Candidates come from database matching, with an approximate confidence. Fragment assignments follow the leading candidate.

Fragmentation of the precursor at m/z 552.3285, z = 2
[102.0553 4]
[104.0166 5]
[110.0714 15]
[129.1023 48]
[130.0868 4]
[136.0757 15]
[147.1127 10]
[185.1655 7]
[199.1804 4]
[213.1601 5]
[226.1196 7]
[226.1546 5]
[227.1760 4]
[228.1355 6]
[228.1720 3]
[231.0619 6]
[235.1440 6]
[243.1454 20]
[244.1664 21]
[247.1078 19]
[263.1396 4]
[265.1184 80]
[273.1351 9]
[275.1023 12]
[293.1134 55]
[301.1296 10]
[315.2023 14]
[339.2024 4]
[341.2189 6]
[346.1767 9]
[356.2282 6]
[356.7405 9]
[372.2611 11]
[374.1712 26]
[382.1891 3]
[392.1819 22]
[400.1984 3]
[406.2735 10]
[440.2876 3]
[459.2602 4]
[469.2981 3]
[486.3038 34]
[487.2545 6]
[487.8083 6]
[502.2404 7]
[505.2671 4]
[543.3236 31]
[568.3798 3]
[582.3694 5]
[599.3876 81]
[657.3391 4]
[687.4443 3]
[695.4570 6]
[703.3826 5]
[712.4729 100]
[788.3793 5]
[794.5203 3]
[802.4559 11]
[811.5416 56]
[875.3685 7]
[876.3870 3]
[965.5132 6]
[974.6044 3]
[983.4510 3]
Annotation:
- 102.0553: a(1)
- 129.1023: y(1)-H2O
- 130.0868: y(1)-NH3
- 136.0757: immonium Y
- 147.1127: y(1)
- 185.1655: internal VL-CO
- 199.1804: internal LL-CO
- 213.1601: internal VL
- 226.1546: y(2)-H2O
- 227.1760: internal LL
- 228.1355: internal LN
- 235.1440: y(4)-NH3²⁺
- 243.1454: internal NK
- 244.1664: y(2)
- 263.1396: internal YV
- 265.1184: a(2)
- 275.1023: b(2)-H2O
- 293.1134: b(2)
- 341.2189: internal LLN
- 356.2282: internal LNK
- 356.7405: y(6)²⁺
- 372.2611: y(3)
- 374.1712: b(3)-H2O
- 392.1819: b(3)
- 406.2735: y(7)²⁺
- 440.2876: internal VLLN
- 486.3038: y(4)
- 487.2545: b(4)-H2O
- 487.8083: y(8)²⁺
- 505.2671: b(4)
- 543.3236: precursor-H2O²⁺
- 599.3876: y(5)
- 712.4729: y(6)
- 794.5203: y(7)-NH3
- 811.5416: y(7)
- 974.6044: y(8)
Best match: EYVLLNKPK [very high]
Modifications: none
Theoretical neutral mass: 1102.6386 Da
Mass error: +3.4 ppm
Matched intensity: 80%
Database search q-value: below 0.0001
Protein match: RNA-binding S4 domain protein (Celly_0830, F0RCX5)
Precursor neutral mass: 1102.642 Da
Stretches of unproven order: none

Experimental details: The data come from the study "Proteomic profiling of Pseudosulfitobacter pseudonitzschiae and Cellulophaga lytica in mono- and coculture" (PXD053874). Organisms in this study: Cellulophaga lytica and Pseudosulfitobacter pseudonitzschiae. The sample: material: cells from agar colonies; medium: RMAR agar (1.2% agar). The enzyme used for digestion was trypsin. For these measurements the instrument was Orbitrap Exploris 480 and fragmentation was done by HCD.